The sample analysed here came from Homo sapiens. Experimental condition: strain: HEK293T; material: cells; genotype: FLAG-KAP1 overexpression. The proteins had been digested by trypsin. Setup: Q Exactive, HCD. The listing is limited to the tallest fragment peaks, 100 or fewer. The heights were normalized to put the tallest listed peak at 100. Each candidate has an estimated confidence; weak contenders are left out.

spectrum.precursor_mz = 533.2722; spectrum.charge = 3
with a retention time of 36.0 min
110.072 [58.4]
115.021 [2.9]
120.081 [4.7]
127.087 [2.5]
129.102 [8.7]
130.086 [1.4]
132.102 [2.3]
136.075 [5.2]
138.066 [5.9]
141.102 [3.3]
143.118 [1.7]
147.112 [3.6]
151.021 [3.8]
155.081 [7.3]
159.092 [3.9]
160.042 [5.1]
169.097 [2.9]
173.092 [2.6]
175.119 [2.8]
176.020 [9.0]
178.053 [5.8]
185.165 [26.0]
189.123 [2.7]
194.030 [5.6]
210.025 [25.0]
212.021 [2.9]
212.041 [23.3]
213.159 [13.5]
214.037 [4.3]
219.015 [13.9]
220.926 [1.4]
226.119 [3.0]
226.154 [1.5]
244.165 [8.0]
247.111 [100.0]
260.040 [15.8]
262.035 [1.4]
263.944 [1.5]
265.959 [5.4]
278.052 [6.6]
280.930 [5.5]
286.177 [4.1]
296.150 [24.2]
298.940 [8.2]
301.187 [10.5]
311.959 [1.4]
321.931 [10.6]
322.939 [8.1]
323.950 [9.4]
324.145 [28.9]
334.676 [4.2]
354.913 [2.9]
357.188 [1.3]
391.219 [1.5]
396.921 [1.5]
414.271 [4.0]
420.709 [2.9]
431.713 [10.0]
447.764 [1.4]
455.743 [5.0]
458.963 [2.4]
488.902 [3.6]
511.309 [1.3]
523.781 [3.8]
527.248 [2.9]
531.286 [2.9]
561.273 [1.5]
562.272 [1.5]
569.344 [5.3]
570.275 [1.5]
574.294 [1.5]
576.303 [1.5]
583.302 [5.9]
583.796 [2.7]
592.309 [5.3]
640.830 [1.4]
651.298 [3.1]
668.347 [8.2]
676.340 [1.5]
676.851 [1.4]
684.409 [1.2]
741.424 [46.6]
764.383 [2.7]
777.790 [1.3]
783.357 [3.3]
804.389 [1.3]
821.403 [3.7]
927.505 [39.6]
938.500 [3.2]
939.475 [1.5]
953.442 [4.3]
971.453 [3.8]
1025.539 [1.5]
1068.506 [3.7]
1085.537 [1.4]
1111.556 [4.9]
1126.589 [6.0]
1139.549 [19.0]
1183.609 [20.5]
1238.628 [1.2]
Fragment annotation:
247.111	y2+ +PM
213.159	b2+ +IV
569.344	b5+ +AER
938.500	b9+
1025.539	b10+ +S
1126.589	b11+ +T
1183.609	b12+ +G
592.309	b12++
640.830	b13++ +P
583.302	b12-H2O++
583.796	b12-NH3++
185.165	a2+
226.119	int GPA
357.188	int AER
Peptide candidates:
1. IVAERPGTNSTGPAPM [99%]
Chemical formula: C67H112N20O23S
Error: +1.1 ppm
Intensity explained: 25%
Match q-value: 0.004
Protein: Transcription intermediary factor 1-beta (TRIM28, Q13263)
Residues: 408-423
Organism: Homo sapiens
Measured neutral mass: 1596.795 Da